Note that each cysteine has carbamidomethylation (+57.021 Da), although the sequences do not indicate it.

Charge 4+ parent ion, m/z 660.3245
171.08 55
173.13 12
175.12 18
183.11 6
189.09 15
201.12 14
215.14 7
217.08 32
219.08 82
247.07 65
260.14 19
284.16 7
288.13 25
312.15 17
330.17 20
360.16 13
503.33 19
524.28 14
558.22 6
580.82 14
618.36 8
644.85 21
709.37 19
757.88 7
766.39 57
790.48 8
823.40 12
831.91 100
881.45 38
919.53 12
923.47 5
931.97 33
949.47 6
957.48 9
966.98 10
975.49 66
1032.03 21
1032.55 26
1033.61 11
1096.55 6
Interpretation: DMLSELSTVMNEQITGRDDLSKR [firm]
Modified residues: none
Explained intensity: 87%
Cleavages seen: 16 of 22
Protein's organism: Homo sapiens
Residues whose order the peaks leave open: D1-M2, T15-D18, L20-K22
Marked peaks:
171.08  internal-ST-H2O
173.13  internal-LS-CO
175.12  y1+
183.11  internal-LS-H2O
189.09  internal-ST
201.12  internal-LS
215.14  internal-IT
217.08  internal-SE
219.08  a2+
247.07  b2+
312.15  internal-LSE-H2O
330.17  internal-LSE
360.16  b3+
503.33  y4+
524.28  y9++
558.22  b5-H2O+
580.82  y10++
618.36  y5+
644.85  y11++
709.37  y12++
757.88  y13-NH3++
766.39  y13++
823.40  y14-NH3++
831.91  y14++
881.45  y15++
923.47  y16-NH3++
931.97  y16++
966.98  y17-NH3++
975.49  y17++
1032.03  y18++
1096.55  y19++

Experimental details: The sample derives from Homo sapiens. The peptides come from proteins digested with trypsin. Fragmentation = HCD.